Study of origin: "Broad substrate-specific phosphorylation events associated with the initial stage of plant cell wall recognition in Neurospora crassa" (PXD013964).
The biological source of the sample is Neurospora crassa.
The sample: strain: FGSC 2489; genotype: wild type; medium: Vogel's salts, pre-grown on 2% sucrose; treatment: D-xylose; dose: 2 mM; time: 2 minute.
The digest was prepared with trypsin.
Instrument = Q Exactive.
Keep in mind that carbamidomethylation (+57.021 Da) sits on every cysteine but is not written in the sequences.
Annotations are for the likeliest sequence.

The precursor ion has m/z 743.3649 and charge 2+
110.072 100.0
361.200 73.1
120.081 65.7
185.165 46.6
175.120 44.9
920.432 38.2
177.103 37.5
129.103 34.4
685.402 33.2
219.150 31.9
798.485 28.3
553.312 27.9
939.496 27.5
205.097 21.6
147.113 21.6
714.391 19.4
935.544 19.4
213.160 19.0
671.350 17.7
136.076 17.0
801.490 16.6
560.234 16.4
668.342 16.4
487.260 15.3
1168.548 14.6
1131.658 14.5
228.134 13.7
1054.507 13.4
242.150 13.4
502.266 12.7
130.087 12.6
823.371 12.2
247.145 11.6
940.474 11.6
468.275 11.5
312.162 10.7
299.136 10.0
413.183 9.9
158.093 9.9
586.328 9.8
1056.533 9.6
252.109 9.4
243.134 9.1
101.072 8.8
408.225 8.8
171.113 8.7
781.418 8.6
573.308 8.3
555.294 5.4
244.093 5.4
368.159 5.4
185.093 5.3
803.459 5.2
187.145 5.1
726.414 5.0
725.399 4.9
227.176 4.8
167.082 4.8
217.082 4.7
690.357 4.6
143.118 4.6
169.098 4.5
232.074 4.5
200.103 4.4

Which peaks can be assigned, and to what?
120.08 = immonium F, 136.08 = immonium Y, 158.09 = y1-NH3, 175.12 = y1, 177.10 = a2, 205.10 = b2, 553.31 = y4, 668.34 = y5, 781.42 = y6, 939.50 = y8, 1054.51 = y9, 1168.55 = y10

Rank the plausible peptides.
GFLNDGTLDYSKR
Conf.: 90%

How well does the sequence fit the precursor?
The theoretical m/z is 743.3703, which gives an error of -7.2 ppm.

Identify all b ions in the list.
b2.